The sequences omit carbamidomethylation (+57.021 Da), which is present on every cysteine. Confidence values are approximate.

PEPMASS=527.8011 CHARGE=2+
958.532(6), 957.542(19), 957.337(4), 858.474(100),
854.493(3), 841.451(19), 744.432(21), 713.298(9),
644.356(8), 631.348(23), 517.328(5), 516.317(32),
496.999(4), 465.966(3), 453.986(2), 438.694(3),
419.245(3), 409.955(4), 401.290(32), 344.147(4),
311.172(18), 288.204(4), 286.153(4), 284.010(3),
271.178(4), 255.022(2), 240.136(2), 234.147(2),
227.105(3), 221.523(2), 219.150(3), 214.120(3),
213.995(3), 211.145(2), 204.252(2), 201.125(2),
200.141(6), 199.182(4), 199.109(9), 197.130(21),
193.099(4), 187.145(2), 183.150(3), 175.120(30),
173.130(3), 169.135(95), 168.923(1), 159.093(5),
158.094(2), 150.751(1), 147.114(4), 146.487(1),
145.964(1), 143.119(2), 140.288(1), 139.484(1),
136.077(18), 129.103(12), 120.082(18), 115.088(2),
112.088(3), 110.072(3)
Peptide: PVNIDDLIR [0.99]
Molecular formula: C46H79N13O15
Monoisotopic mass: 1053.5819 Da
Error: +5.5 ppm
Explained intensity: 70%
Organism: Homo sapiens
Measured neutral mass: 1053.588 Da
Order not shown by the fragments: none
Fragment annotation: 112.088 immonium R-NH3, 158.094 y(1)-NH3, 169.135 a(2), 175.120 y(1), 197.130 b(2), 214.120 internal VN, 271.178 y(2)-NH3, 288.204 y(2), 311.172 b(3), 344.147 internal IDD, 401.290 y(3), 516.317 y(4), 631.348 y(5), 744.432 y(6), 841.451 y(7)-NH3, 858.474 y(7), 957.542 y(8)

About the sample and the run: Derived from Homo sapiens. The data were collected using HCD fragmentation.